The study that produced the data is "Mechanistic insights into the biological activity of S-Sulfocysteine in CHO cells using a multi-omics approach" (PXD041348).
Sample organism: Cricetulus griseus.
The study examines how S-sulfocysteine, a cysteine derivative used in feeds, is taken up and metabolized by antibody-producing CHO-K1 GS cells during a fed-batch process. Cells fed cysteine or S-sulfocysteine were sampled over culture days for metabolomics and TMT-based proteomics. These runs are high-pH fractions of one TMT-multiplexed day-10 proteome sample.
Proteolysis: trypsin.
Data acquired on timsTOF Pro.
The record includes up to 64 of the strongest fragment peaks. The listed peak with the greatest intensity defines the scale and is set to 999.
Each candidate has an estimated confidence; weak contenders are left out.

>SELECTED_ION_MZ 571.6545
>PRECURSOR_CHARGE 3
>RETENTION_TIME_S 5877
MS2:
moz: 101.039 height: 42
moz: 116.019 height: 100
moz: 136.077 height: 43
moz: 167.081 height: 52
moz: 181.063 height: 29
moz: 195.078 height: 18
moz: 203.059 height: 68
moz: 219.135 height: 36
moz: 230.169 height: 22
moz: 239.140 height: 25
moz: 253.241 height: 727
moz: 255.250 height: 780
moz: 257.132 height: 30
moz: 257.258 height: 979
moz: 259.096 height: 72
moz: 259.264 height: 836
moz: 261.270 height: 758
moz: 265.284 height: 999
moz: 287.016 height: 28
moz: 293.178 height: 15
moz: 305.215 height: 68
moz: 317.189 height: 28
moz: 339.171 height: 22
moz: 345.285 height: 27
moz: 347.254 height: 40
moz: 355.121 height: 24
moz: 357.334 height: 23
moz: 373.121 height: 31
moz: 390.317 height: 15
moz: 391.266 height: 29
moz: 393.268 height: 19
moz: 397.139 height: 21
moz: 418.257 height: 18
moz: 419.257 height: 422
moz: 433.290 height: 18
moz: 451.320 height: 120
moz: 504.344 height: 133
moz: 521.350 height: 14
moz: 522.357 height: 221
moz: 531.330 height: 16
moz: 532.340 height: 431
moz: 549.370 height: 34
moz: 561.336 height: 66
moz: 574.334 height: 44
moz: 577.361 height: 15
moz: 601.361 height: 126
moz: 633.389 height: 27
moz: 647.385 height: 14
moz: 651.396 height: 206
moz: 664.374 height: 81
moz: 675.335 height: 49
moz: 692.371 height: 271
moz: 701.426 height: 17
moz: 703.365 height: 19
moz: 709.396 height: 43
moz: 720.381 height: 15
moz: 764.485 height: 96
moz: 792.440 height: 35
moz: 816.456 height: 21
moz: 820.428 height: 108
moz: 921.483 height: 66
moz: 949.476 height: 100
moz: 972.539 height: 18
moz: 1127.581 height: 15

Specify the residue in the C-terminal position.
Residue: lysine (K).

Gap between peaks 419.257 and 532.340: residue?
The distance between the peaks is 113.083, which fits the residue mass of leucine or isoleucine (L/I), 113.084.

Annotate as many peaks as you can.
451.320 is y1 +K(+304.21), 522.357 is y2 +A, 651.396 is y3 +E, 764.485 is y4 +L, 419.257 is b1 +(+304.21)-N, 532.340 is b2 +L, 692.371 is b3 +C(+57.02), 820.428 is b4 +Q, 949.476 is b5 +E, 633.389 is y3-H2O, 391.266 is a1, 504.344 is a2, 664.374 is a3, 792.440 is a4, 921.483 is a5, 305.215 is whole tag

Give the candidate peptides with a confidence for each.
#1 (+304.21)-NLC(+57.02)QELEAK(+304.21), probability 99%

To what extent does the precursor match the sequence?
The m/z calculates to 571.6547, so the error is -0.4 ppm.

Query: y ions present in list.
y1, y2, y3 and y4.

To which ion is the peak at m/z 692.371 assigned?
Peak m/z 692.371 -> b3: the first 3 residues (NLC), charge 1+.

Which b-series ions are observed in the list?
b1, b2, b3, b4 and b5.